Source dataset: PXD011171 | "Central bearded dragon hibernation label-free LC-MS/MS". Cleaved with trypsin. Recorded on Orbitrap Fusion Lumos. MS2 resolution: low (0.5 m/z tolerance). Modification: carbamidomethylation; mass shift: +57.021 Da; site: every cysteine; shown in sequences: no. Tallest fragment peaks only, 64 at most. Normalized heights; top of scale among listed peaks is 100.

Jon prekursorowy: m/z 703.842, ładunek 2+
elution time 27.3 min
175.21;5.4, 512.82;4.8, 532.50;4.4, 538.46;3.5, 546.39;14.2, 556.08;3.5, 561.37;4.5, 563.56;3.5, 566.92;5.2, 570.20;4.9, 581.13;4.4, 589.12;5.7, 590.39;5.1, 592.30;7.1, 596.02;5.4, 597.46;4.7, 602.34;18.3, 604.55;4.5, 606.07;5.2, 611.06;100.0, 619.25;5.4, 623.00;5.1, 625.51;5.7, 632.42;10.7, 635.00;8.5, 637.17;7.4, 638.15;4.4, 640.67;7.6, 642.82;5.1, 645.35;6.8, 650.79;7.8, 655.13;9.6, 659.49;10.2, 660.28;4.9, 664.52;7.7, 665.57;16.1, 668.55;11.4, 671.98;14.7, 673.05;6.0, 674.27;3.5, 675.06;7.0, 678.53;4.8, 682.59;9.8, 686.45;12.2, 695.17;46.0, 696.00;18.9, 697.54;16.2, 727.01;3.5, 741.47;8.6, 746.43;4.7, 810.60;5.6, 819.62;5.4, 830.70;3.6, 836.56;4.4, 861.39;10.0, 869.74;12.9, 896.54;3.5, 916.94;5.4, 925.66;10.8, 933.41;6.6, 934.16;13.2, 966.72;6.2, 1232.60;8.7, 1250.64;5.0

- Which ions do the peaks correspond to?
  175.21 y1; 546.39 y4; 611.06 y10^2; 632.42 b6-17; 659.49 y11-18^2; 668.55 y11^2; 695.17 parent-18^2; 741.47 y6-17; 746.43 b7; 861.39 b8; 1232.60 b11

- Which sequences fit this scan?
  ADGYNQPDSKRR
Posterior probability: 98%
Next best: n/a

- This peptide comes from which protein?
  Heterogeneous nuclear ribonucleoprotein R isoform X2 (HNRNPR, A0A6J0V3S8), residues 603 to 614 (not unique: other genes encoding it, 1).